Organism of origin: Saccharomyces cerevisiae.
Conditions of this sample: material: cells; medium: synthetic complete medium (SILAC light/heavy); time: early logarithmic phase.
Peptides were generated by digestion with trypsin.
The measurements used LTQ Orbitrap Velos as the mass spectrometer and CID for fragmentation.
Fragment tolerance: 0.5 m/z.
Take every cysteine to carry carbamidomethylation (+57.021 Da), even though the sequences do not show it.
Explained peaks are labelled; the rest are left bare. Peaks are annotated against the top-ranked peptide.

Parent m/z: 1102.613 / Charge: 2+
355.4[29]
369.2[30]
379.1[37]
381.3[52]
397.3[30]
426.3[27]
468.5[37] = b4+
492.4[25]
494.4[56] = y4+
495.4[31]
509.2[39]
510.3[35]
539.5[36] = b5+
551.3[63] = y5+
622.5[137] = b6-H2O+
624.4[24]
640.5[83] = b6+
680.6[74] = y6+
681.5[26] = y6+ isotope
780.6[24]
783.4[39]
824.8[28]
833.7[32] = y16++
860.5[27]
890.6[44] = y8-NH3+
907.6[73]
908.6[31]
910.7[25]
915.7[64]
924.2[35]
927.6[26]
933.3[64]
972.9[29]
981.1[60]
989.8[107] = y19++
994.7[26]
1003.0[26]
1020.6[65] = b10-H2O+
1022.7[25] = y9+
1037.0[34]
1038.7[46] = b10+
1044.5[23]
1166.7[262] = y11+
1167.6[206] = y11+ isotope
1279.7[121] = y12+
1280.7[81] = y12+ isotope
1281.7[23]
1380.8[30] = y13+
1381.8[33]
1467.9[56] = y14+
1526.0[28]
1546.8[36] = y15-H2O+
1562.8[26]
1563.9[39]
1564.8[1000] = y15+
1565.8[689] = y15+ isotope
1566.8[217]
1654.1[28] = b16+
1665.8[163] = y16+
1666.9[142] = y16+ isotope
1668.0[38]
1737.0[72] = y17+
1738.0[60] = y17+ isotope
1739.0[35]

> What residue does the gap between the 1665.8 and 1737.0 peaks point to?
The residue matching the gap of 71.2 is alanine (A), residue mass 71.0.

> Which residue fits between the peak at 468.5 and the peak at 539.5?
For a gap of 71.0, the match is alanine (A), with residue mass 71.0.

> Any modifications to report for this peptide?
Yep: a heavy SILAC label on K21.

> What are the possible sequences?
ILLQATPSTLSGDQVEGDLLK(+6.02), secure, 99%

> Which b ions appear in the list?
b4, b5, b6, b10 and b16.

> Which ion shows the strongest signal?
m/z 1564.8 corresponds to y15+, i.e. the last 15 residues (PSTLSGDQVEGDLLK), charge 1+.

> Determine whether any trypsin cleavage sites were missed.
None present.

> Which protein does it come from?
Vacuolar zinc transporter COT1 (COT1, P32798), residues 302 to 322.